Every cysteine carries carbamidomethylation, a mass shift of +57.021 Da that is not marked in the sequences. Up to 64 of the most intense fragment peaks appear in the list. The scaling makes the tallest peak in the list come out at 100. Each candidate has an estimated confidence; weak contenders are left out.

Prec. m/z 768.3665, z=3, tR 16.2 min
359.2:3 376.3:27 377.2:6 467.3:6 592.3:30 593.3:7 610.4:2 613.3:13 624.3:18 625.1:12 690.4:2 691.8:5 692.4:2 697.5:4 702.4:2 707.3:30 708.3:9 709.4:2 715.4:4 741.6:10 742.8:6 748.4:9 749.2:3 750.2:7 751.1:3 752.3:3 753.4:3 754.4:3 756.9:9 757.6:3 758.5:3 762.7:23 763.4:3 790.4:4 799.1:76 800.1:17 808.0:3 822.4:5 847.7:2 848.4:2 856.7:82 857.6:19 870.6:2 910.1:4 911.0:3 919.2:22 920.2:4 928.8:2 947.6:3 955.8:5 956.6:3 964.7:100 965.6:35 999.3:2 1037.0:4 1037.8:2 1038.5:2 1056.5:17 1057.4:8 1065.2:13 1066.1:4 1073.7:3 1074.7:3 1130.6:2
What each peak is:
  359.2 y3-NH3
  376.3 y3
  377.2 y3 M+1
  467.3 b5
  592.3 y5
  593.3 y5 M+1
  613.3 y18+++
  624.3 b14++
  707.3 y6
  708.3 y6 M+1
  741.6 b16++
  762.7 parent-H2O+++
  799.1 b17++
  822.4 y7
  856.7 b18++
  919.2 y18++
  947.6 b11
  964.7 b20++
  1056.5 y9
  1057.4 y9 M+1
  1065.2 b22++
Best match: AAAPRPPGSAASGRPHDDTDSNR
Certainty: 99%
Close rivals: none in contention
Modified residues: none | Calculated mass: 2302.0799 Da | Mass error: -1.0 ppm | Bonds covered: 8 of 22 | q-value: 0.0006 | Organism: Mus musculus | Measured neutral mass: 2302.078 Da | Order not fixed by the main ion series: A1-R5, P6-A11, S12-R14, P15-H16, T19-D20, S21-N22

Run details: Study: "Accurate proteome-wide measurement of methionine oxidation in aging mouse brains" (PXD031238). This one is from Mus musculus. Protein cleavage by trypsin. Setup: Orbitrap Fusion Lumos, CID. Fragment masses are of low resolution, good to about 0.5 m/z.